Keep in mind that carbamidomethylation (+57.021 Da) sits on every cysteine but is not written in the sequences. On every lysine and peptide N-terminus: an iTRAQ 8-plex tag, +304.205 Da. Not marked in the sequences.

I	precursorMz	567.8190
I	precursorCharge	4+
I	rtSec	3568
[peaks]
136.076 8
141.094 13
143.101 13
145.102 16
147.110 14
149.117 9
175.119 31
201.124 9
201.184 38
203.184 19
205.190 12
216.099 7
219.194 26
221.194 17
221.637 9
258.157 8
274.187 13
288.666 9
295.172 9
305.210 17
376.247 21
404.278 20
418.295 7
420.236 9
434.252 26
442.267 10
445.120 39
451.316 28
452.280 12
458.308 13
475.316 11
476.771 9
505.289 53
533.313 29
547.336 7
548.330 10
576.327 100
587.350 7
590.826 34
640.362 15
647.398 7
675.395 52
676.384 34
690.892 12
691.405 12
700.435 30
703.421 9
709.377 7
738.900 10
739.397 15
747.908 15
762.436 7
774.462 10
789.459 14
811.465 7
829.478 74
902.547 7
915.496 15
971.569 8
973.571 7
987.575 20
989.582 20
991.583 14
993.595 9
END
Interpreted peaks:
- 305.210: whole tag
- 376.247: b1
- 451.316: y1
- 476.771: y5^2
- 505.289: b2
- 533.313: y6^2
- 548.330: a3
- 576.327: b3
- 590.826: y7^2
- 640.362: y8^2
- 647.398: a4
- 675.395: b4
- 690.892: y9^2
- 691.405: y9^2 isotope
- 738.900: y10-18^2
- 739.397: y10-17^2
- 747.908: y10^2
- 774.462: b5
Possible identities:
1. AEAVVNTVDISEREK - almost certain, 99%
PTMs: only the fixed ones
Molecular formula: C83[13C]14H166N26[15N]2O33
Calculated mass: 2267.2582 Da
Error: -5.0 ppm
Explained intensity: 38%
Cleavages seen: 11 of 14

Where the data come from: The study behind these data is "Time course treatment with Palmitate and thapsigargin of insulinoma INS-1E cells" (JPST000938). Organism(s): Rattus rattus. Sample details: material: INS-1E insulinoma cells; strain: INS-1E. Enzyme used for proteolysis: trypsin. The measurements used LTQ Orbitrap Velos as the mass spectrometer and HCD for fragmentation.